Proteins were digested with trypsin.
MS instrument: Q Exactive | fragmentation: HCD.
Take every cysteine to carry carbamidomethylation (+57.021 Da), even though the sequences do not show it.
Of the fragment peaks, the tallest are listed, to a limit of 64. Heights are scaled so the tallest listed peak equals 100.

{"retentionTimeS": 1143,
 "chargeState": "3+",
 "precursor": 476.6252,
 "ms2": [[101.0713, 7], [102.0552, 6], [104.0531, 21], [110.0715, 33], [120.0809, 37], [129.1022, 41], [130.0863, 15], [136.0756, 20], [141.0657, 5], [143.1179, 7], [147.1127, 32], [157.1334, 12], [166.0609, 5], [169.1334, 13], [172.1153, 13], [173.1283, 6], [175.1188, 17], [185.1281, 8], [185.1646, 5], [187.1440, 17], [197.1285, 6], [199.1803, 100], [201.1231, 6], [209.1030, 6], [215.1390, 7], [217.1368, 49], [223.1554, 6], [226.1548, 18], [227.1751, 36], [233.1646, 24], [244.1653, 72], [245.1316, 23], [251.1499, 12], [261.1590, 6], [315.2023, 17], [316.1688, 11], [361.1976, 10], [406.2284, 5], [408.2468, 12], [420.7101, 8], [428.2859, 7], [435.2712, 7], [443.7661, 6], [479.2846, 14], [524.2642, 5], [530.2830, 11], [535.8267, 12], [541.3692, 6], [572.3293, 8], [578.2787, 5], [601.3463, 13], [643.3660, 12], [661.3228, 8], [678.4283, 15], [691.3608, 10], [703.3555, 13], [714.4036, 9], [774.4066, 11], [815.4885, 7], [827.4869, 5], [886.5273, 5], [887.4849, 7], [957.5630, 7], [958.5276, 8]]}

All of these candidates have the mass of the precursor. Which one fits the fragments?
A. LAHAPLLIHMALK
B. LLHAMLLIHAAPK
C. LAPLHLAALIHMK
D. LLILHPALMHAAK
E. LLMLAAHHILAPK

Select E (LLMLAAHHILAPK).

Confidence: near certain
Fragment ions: a2 199.1803, y2 244.1653, internal LM-CO 217.1368, y1-H2O 129.1022, b2 227.1751, H immonium 110.0715, y1 147.1127, internal LM 245.1316, M immonium 104.0531, y2-H2O 226.1548, y3 315.2023, y6 678.4283, y1-NH3 130.0863, y9++ 479.2846, y11++ 601.3463, y10++ 535.8267, internal HI 251.1499, y7++ 408.2468, internal LA-CO 157.1334, internal MLA 316.1688, internal LA 185.1281, y7 815.4885, y4 428.2859, b8 887.4849, y9 957.5630, internal HILA 435.2712, internal HI-CO 223.1554, y5 541.3692, y8++ 443.7661, internal AH 209.1030, y8 886.5273